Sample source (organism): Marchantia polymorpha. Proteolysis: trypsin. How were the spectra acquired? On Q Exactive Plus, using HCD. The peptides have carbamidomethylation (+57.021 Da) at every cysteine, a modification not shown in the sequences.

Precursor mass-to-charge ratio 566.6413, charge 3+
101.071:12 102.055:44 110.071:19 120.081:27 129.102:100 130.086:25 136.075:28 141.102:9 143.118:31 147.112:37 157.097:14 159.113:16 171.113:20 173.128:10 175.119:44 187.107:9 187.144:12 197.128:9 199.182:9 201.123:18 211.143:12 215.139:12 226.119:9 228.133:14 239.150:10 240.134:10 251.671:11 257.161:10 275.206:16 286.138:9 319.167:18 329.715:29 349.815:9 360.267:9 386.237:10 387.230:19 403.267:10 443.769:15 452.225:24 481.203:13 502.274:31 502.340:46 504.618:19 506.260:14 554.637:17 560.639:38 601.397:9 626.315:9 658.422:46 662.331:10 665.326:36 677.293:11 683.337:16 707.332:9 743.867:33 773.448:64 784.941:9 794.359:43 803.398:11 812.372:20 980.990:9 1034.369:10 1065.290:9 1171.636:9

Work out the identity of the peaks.
- 147.112: y1 +K
- 275.206: y2 +K
- 403.267: y3 +Q
- 502.340: y4 +V
- 251.671: y4²⁺
- 601.397: y5 +V
- 658.422: y6 +G
- 329.715: y6²⁺
- 773.448: y7 +D
- 387.230: y7²⁺
- 443.769: y8²⁺ +L
- 504.618: y14³⁺
- 784.941: y15²⁺ +G
- 683.337: b7
- 812.372: b8 +E
- 129.102: y1-H2O
- 130.086: y1-NH3
- 386.237: y3-NH3
- 665.326: b7-H2O
- 794.359: b8-H2O
- 102.055: a1
- 560.639: prec-H2O³⁺
- 157.097: internal GV
- 228.133: internal VQ
- 257.161: internal QK
- 286.138: internal GVE
- 626.315: internal PDKGVE
- 101.071: Imm-Q

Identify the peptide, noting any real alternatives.
EGPDKGVELDGVVQKK
Match confidence: 0.99